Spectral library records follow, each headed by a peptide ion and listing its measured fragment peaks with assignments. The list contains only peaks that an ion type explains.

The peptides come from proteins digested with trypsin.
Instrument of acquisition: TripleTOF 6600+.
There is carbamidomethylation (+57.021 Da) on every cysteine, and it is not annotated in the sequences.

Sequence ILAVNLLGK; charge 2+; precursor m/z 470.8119
  199.182,26 <a2+>
  227.176,18 <b2+>
  298.214,5 <b3+>
  317.217,4 <y3+>
  544.343,11 <y5+>
  643.410,8 <y6+>
  714.457,100 <y7+>
  827.536,23 <y8+>
Match confidence: firm, 99%

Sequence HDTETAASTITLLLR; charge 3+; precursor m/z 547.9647
  328.143,9 <b6++>
  363.658,9 <b7++>
  401.294,18 <y3+>
  448.690,9 <b9-H2O++>
  566.223,13 <b5-H2O+>
  615.421,100 <y5+>
  655.271,49 <b6+>
  728.507,27 <y6+>
  795.324,27 <b8-H2O+>
  829.557,22 <y7+>
  914.390,9 <b9+>
Match confidence: firm, 99%

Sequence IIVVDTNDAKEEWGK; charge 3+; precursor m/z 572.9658
  130.086,2 <y1-NH3+>
  147.113,5 <y1+>
  171.148,29 <int. VV-CO>
  199.144,14 <int. VV>
  199.181,46 <a2+>
  204.135,3 <y2+>
  227.175,28 <b2+>
  314.170,10 <int. VVD>
  326.244,5 <b3+>
  390.215,5 <y3+>
  519.261,3 <y4+>
  589.283,6 <y10++>
  776.395,2 <y6+>
  847.436,3 <y7+>
  962.463,4 <y8+>
  1076.500,4 <y9+>
  1292.573,12 <y11+>
  1391.641,33 <y12+>
  1472.686,3 <y13-H2O+>
  1490.718,100 <y13+>
  1603.795,17 <y14+>
Match confidence: firm, 99%